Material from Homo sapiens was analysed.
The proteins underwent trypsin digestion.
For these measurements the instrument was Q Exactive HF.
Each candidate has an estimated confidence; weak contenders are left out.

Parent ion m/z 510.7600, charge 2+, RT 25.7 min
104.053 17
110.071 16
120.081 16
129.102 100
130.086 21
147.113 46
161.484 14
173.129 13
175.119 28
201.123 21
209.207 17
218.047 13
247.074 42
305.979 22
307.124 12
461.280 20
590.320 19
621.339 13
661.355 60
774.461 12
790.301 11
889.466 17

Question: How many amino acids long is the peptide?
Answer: 9 amino acid residues.

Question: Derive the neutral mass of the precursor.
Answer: Subtract 1.00728 from the m/z and multiply the result by 2: 1019.505 Da.

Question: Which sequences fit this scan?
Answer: MDLAESAKR
Estimated probability: 0.99

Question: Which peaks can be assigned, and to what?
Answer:
* 104.053 = imm M
* 175.119 = y1
* 247.074 = b2
* 461.280 = y4
* 590.320 = y5
* 661.355 = y6
* 774.461 = y7
* 889.466 = y8

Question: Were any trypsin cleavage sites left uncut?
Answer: The missed-cleavage count is 1, with no cut after K8.